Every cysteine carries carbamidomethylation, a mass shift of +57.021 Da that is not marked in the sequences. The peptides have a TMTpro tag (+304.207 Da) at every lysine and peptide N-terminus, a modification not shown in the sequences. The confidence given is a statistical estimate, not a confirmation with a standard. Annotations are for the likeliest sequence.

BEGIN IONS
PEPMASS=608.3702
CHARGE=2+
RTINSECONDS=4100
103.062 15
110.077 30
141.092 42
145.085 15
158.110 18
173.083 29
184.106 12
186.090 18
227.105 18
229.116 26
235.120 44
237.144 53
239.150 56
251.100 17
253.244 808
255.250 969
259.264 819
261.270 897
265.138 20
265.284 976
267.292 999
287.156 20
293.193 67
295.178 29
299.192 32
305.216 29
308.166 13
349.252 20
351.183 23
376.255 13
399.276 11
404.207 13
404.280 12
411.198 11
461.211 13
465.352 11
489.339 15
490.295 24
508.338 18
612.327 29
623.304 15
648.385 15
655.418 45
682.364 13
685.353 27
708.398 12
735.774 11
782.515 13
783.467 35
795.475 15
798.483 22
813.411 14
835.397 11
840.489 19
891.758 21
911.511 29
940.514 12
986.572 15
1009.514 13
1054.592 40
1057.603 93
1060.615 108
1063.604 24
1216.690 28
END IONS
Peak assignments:
| m/z | ion |
|---|---|
| 305.216 | cleaved tag |
| 376.255 | b1 |
| 490.295 | b3 |
| 508.338 | y2 |
| 655.418 | y3 |
| 708.398 | b5 |
| 783.467 | y5 |
| 840.489 | y6 |
Peptide matches:
* AGGAFGK | 0.40
Neutral mass: 1214.726 Da

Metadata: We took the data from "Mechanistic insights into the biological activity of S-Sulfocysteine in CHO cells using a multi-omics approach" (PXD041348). Sample source (organism): Cricetulus griseus. Sample conditions: run type: fraction series; strain: CHO-K1 GS; material: cells; extract: tryptic peptides, high pH reversed-phase fraction; fraction: fraction 4. Protein digestion was performed with trypsin. Acquisition instrument: timsTOF Pro.